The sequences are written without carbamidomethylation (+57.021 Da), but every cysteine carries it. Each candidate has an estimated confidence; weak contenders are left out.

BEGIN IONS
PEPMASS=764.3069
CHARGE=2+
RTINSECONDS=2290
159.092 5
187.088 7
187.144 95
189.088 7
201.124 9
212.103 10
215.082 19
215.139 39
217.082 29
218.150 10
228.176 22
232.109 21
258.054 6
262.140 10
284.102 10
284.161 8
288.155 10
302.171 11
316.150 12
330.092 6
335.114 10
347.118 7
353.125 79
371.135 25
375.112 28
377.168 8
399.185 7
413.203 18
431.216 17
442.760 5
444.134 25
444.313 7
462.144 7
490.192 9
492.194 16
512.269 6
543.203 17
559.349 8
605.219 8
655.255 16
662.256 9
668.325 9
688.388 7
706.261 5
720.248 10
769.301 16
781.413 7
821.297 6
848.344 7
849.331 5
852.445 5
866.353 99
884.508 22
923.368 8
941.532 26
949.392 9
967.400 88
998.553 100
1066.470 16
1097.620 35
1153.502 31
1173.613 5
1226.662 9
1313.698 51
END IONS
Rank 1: [Formyl]-WCSVTPNYDDDK
Estimated confidence: 0.90
Modifications: formylation on the N-terminus | Molecular formula: C65H90N16O25S | Theoretical neutral mass: 1526.5984 Da | Precursor error: +0.6 ppm | Matched intensity: 38% | Bonds covered: 10 of 11 | Protein match: Fibronectin type-II domain-containing protein (A0A3Q2IDD1) | Residues whose order the peaks leave open: D11-K12
Identified fragments:
- 159.092: imm. W
- 187.088: a1
- 215.082: b1
- 262.140: y2
- 288.155: internal-SVT
- 347.118: a2
- 375.112: b2
- 377.168: y3
- 444.134: b3-H2O
- 462.144: b3
- 490.192: internal-PNYD
- 492.194: y4
- 543.203: b4-H2O
- 605.219: internal-PNYDD
- 655.255: y5
- 662.256: b5
- 720.248: internal-PNYDDD
- 769.301: y6
- 848.344: y7-H2O
- 849.331: y7-NH3
- 866.353: y7
- 949.392: y8-H2O
- 967.400: y8
- 1066.470: y9
- 1153.502: y10

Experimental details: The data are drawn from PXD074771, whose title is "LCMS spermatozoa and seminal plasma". Source organism: Equus caballus. Experimental condition: material: seminal plasma. The digest was prepared with trypsin. Instrument: Q Exactive HF (fragmentation by HCD).